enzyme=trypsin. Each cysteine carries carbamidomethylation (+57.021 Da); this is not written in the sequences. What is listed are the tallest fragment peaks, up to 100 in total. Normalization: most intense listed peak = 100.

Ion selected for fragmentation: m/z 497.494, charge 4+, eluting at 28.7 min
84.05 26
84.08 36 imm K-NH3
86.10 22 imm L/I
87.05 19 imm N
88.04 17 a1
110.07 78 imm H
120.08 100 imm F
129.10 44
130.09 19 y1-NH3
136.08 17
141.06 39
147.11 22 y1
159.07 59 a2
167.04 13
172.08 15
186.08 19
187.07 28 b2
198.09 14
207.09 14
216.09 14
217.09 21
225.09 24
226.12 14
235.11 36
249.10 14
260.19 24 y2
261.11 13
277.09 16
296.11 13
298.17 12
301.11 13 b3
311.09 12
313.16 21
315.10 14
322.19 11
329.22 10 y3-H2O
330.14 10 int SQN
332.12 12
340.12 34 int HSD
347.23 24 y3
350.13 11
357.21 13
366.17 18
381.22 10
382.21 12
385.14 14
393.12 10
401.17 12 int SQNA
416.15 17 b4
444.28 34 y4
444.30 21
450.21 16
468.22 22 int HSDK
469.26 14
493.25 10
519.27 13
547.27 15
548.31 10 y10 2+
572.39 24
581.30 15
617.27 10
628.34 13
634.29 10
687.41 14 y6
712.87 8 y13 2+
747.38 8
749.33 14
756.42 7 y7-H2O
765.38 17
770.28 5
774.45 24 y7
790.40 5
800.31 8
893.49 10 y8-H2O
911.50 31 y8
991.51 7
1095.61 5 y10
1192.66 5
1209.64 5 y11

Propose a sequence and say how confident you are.
DANDFSQNALHSDKPSLK
Chance of being right: 99%
Runners-up: none close